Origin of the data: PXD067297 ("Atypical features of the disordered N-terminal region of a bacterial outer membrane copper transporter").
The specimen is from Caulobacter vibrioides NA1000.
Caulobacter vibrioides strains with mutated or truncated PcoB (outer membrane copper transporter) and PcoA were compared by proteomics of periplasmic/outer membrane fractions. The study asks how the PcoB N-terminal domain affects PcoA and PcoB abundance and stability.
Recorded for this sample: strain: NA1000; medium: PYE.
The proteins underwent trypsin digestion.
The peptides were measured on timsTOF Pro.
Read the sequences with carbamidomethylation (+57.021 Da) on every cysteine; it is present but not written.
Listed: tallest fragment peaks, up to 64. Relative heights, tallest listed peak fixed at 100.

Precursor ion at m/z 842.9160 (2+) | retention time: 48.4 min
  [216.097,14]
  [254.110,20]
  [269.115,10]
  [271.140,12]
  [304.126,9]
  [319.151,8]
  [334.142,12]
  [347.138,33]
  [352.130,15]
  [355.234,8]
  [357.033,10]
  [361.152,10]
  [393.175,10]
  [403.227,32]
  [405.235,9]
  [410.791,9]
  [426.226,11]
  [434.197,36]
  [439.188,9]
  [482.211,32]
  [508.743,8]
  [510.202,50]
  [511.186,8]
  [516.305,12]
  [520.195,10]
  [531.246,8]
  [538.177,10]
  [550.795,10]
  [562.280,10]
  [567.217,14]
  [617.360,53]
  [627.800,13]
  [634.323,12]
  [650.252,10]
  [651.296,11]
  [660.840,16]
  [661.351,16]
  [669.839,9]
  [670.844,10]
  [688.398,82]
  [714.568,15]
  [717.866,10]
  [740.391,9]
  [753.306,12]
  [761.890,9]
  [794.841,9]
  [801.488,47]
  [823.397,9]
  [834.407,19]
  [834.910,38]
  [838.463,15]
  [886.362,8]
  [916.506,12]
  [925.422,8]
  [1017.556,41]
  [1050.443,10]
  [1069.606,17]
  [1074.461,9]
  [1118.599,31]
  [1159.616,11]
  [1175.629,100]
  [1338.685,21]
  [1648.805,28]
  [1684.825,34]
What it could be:
1) GSAMYGTTDLATILDR [99%]
Modified residues: none | Theoretical neutral mass: 1683.8138 Da | Intensity explained: 59% | Bond coverage: 11 of 15 | Protein: Arginine--tRNA ligase (argS, B8H4W0) | Position in protein: 333-348 | Measured neutral mass: 1683.817 Da
Peak assignments: y3 (403.227) | y4 (516.305) | y5 (617.360) | y6 (688.398) | y7 (801.488) | y8 (916.506) | y9 (1017.556) | y10 (1118.599) | y11 (1175.629) | y12 (1338.685) | y12^2 (669.839) | b3 (216.097) | b4 (347.138) | b5 (510.202) | b6 (567.217) | y10-H2O^2 (550.795) | y12-H2O^2 (660.840) | y14-H2O^2 (761.890) | b7-H2O (650.252) | b11-H2O (1050.443) | prec-NH3^2 (834.407) | prec (1684.825) | internal MYG (352.130) | prec-NH3^2 13C (834.910)